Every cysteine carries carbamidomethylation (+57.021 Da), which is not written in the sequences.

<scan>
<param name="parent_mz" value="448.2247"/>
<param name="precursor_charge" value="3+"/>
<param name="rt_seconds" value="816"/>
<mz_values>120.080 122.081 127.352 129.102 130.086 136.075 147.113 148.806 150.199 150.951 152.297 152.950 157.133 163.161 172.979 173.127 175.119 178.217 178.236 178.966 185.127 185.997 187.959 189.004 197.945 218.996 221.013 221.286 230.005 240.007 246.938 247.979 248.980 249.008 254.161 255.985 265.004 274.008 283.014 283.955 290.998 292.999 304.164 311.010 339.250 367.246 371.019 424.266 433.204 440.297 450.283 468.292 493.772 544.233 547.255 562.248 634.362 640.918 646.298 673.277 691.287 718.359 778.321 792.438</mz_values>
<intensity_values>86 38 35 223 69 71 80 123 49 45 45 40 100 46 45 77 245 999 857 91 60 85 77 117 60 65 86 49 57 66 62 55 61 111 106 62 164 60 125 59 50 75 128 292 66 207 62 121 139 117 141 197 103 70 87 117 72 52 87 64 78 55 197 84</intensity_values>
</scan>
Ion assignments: 175.119 -> y1 | 254.161 -> b2 | 304.164 -> y2 | 339.250 -> a3 | 367.246 -> b3 | 433.204 -> y3 | 440.297 -> a4 | 450.283 -> b4-H2O | 468.292 -> b4 | 544.233 -> y4-H2O | 562.248 -> y4 | 634.362 -> b6-H2O | 673.277 -> y5-H2O | 691.287 -> y5 | 778.321 -> y6
Candidate: RPITPSEEEER (prob. 99%)
PTMs: none | Formula: C55H91N17O22 | Monoisotopic mass: 1341.6525 Da | Precursor error: -0.1 ppm | Measured neutral mass: 1341.652 Da | Stretches of unproven order: R1-P2

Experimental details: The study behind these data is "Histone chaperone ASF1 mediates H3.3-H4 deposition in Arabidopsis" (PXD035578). This one is from Arabidopsis thaliana. Conditions of this sample: strain: Col-0; method: IP-MS, 140 min gradient, Orbitrap. The protease used was trypsin. MS/MS fragmentation: HCD.